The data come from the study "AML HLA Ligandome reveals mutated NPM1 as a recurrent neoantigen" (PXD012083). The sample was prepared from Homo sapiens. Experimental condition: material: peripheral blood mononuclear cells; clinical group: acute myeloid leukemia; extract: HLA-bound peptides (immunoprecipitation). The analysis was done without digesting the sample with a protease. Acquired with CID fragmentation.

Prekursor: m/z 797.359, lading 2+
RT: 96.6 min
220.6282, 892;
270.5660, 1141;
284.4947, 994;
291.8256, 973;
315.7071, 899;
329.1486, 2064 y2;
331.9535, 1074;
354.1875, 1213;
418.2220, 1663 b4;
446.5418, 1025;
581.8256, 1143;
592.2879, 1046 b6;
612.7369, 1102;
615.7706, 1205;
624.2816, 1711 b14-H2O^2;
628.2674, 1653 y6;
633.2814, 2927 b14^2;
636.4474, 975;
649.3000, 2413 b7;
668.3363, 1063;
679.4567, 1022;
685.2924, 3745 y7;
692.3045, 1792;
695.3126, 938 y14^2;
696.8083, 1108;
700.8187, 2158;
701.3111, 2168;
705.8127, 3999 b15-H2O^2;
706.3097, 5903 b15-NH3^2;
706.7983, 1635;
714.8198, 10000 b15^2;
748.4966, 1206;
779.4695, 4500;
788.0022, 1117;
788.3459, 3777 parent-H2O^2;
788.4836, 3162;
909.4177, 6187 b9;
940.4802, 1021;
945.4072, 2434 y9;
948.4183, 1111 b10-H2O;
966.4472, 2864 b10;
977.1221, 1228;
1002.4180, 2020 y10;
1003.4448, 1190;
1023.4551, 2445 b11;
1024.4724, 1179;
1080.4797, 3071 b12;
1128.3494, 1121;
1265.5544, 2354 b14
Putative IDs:
- FGGRSSGPYGGGGQYF | 0.99
Theoretical neutral mass: 1592.7008 Da
Bonds covered: 10 of 15